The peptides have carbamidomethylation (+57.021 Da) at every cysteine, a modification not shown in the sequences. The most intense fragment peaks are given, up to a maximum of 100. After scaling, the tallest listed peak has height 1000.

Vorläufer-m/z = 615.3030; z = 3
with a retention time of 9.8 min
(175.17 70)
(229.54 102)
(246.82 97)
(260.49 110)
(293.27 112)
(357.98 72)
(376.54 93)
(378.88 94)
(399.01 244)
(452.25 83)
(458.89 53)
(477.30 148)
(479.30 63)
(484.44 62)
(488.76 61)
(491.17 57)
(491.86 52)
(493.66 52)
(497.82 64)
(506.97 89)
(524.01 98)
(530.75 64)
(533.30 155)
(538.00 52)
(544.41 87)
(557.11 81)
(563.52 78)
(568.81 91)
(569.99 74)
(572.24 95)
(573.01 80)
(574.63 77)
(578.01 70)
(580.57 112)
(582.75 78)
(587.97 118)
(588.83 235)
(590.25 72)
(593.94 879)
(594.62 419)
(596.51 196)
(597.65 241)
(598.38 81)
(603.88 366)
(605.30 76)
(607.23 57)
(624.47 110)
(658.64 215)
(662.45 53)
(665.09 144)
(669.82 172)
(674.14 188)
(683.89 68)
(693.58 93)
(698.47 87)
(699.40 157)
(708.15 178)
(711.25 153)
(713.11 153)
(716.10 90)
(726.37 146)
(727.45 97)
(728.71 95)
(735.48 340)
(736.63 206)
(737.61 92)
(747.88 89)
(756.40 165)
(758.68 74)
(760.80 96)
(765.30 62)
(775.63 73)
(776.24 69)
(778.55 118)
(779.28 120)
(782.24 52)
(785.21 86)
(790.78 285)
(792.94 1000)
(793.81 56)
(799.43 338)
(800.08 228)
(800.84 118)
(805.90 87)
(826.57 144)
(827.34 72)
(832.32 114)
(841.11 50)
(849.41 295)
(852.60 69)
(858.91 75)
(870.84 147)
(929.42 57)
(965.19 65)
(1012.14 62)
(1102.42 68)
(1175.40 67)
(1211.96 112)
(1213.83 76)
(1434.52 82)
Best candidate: VM[Oxidation]KEQAEGQATHEELK, probable, 95%
Chemical formula: C76H126N22O29S; Share of listed intensity explained: 19%; Bond coverage: 7 of 15; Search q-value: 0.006; Taxon: Trichococcus patagoniensis; Measured neutral mass: 1842.887 Da; Residues whose order the peaks leave open: V1-M2, E4-E7, G8-A10, T11-E13
Assignments:
y6++	378.88
y9-H2O++	497.82
y9++	506.97
b13++	728.71
y13++	735.48
y6	756.40
b14++	792.94
y14++	799.43
b7	832.32
b15++	849.41

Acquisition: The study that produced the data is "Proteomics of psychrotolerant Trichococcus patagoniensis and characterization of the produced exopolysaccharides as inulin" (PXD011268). Species of origin: Trichococcus patagoniensis. Conditions of this sample: strain: DSM 18806T; material: cells; treatment: growth at 30 °C; extract: French press lysate, in-gel tryptic digest; fraction: gel slice b. Peptides were generated by digestion with trypsin. Acquisition details: instrument LTQ Orbitrap, fragmentation CID. Low-resolution MS/MS; allow 0.5 m/z on fragment masses.